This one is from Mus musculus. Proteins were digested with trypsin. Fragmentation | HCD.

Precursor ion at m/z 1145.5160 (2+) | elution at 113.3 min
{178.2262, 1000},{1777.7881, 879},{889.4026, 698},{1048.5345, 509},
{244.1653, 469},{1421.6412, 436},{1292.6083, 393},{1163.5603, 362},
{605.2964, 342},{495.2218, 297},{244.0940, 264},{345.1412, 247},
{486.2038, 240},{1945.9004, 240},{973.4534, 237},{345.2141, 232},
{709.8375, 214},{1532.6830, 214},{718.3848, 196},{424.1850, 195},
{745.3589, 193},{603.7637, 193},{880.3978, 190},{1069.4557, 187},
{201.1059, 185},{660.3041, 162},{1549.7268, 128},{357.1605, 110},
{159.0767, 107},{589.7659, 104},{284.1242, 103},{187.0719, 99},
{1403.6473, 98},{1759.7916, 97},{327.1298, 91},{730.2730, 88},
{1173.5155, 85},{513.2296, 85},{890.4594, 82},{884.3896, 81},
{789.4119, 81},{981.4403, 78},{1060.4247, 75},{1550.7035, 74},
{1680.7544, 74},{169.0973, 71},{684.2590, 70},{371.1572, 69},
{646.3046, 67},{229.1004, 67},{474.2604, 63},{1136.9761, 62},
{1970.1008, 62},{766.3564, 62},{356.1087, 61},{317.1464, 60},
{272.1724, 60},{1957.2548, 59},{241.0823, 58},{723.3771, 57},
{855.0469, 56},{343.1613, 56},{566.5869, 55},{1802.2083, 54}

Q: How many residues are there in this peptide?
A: Number of residues: 22.

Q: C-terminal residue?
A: Lysine, K.

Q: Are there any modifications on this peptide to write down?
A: Yes. Modification entry: deamidation on N12.

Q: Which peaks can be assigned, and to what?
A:
159.0767	a2
169.0973	internal-PA
187.0719	b2
201.1059	internal-PM-28
229.1004	internal-PM
244.0940	b3
244.1653	y2
317.1464	a4
327.1298	b4-18
345.1412	b4
345.2141	y3
357.1605	internal-PMQ
424.1850	b5-18
474.2604	y4
486.2038	internal-PMQE
495.2218	b6-18
513.2296	b6
605.2964	y5
718.3848	y6
730.2730	internal-PMQEEN[+0.9840]
766.3564	y14-18^2
789.4119	y7
880.3978	y16-18^2
889.4026	y16^2
890.4594	y8
973.4534	y18^2
1048.5345	y10
1163.5603	y11
1292.6083	y12
1403.6473	y13-18
1421.6412	y13
1532.6830	y14-17
1549.7268	y14
1680.7544	y15
1759.7916	y16-18
1777.7881	y16
1945.9004	y18

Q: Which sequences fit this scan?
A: DAGTPAPMQEEN[+0.9840]GTTAIMETPK
Posterior probability: 99%
Alternative assignments: none

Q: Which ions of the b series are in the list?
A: b2, b3, b4 and b6.

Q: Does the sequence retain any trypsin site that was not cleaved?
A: Count: 0.

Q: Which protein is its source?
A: Proliferation marker protein Ki-67 (Mki67, E9PVX6), residues 1865 to 1886.